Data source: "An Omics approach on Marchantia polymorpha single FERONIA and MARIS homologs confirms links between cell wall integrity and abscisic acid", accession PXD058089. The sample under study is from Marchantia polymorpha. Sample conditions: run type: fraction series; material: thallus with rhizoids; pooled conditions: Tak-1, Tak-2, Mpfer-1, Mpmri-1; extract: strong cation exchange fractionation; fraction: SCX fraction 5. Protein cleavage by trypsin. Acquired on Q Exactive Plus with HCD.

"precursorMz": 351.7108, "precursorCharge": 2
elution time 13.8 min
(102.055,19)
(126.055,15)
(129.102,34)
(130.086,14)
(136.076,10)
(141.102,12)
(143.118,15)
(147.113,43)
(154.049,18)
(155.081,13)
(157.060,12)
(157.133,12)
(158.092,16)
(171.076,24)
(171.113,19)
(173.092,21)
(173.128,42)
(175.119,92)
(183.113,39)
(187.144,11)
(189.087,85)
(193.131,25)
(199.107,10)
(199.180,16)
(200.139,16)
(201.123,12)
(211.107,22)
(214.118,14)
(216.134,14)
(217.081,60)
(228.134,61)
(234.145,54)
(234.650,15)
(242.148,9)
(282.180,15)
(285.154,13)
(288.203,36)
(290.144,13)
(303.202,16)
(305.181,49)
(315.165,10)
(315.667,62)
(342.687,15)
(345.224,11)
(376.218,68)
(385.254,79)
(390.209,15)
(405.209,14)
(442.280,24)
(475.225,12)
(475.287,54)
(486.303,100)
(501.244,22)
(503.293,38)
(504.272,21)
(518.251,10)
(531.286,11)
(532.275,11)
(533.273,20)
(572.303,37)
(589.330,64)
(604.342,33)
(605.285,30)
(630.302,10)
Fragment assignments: 147.113 y1, 234.145 y2, 305.181 y3, 376.218 y4, 475.287 y5, 589.330 y6, 228.134 b2, 129.102 y1-H2O, 130.086 y1-NH3, 216.134 y2-H2O, 572.303 y6-NH3, 211.107 b2-NH3, 200.139 a2, 242.148 internal VAA, 285.154 internal NVA
Likeliest peptide: LNVAASK, probability 99%
Modified residues: none | Formula: C30H55N9O10 | Calculated mass: 701.4072 Da | Error: -0.2 ppm | Bond coverage: 6 of 6 | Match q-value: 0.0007 | From protein: PX domain-containing protein (AXG93_115s1410, A0A176W754) | Organism: Marchantia polymorpha